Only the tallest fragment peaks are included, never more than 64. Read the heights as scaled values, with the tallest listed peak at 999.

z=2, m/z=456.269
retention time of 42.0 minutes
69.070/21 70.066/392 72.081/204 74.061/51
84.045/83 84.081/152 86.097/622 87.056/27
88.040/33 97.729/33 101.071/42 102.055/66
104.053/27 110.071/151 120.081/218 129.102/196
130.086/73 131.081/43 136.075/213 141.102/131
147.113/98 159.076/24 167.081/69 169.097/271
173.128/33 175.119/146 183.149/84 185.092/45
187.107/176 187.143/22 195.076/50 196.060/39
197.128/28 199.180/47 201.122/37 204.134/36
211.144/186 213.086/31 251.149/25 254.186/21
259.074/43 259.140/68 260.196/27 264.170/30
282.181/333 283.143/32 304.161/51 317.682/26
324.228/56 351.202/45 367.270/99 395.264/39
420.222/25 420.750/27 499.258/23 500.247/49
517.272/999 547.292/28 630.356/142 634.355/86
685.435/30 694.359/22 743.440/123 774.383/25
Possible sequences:
1) APLIPASSR [99%]
Elemental formula: C40H70N12O12 | Calculated monoisotopic mass: 910.5236 Da | Explained intensity: 59% | Cleavages seen: 6 of 8 | From protein: Coiled-coil and C2 domain-containing protein 1A (Cc2d1a, Q8K1A6) | Precursor neutral mass: 910.523 Da
Annotated peaks: 517.27 y5, 86.10 imm. L/I, 70.07 imm. P, 282.18 b3, 169.10 b2, 211.14 internal PL, 175.12 y1, 630.36 y6, 141.10 a2, 743.44 y7, 367.27 a4, 183.15 internal PL-CO, 259.14 y5^2+, 324.23 internal PLI, 500.25 y5-NH3, 131.08 internal AS-CO, 395.26 b4, 264.17 b3-H2O, 420.75 y8^2+, 420.22 y4, 159.08 internal AS, 499.26 y5-H2O, 254.19 a3

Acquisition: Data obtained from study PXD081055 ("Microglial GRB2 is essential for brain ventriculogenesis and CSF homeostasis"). The analysed material came from Mus musculus. Conditions of this sample: material: whole brain; genotype: microglia-specific Grb2 knockout (Cx3cr1-Cre Grb2 fl/fl); health: hydrocephalus. Proteins were subjected to digestion with trypsin. Fragmentation was carried out by HCD, with Q Exactive Plus as the instrument.